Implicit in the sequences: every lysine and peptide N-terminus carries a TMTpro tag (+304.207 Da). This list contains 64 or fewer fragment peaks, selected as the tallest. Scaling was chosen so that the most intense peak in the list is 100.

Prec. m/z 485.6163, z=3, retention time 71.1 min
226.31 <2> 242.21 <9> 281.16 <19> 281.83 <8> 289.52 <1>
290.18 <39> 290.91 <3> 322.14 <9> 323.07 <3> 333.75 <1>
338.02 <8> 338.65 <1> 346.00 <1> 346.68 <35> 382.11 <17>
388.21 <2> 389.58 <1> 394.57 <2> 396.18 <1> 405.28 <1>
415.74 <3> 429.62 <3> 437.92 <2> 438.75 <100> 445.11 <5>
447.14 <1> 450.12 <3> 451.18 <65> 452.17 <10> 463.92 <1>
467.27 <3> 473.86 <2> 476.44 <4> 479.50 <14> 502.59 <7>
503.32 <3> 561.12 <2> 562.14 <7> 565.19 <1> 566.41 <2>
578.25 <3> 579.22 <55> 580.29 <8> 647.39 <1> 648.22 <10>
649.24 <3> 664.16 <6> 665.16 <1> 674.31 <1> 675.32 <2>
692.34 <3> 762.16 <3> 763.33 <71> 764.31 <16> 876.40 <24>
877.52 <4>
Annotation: 451.18 -> y1+ +K, 579.22 -> y2+ +Q, 290.18 -> y2++, 692.34 -> y3+ +L, 346.68 -> y3++, 664.16 -> b3+ +DED, 763.33 -> b4+ +V, 382.11 -> b4++, 876.40 -> b5+ +L, 438.75 -> b5++, 502.59 -> b6++ +Q, 562.14 -> y2-NH3+, 429.62 -> b5-H2O++, 479.50 -> precursor-H2O+++, 452.17 -> y1+ M+1, 580.29 -> y2+ M+1, 665.16 -> b3+ M+1, 764.31 -> b4+ M+1, 877.52 -> b5+ M+1
First choice: DEDVLQK
P(correct): 65%

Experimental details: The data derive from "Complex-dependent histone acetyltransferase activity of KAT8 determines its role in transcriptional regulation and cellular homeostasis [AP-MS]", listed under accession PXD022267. Material from Homo sapiens was analysed. Sample conditions: strain: THP-1; material: cells, anti-FLAG immunoprecipitate; treatment: anti-FLAG pull-down; mixed bait: parental, FLAG-KANSL2, FLAG-KANSL3, FLAG-KAT8. For digestion, trypsin was used. Run on Orbitrap Fusion Lumos, fragmented with CID. The fragment scans are low resolution (about ±0.5 m/z).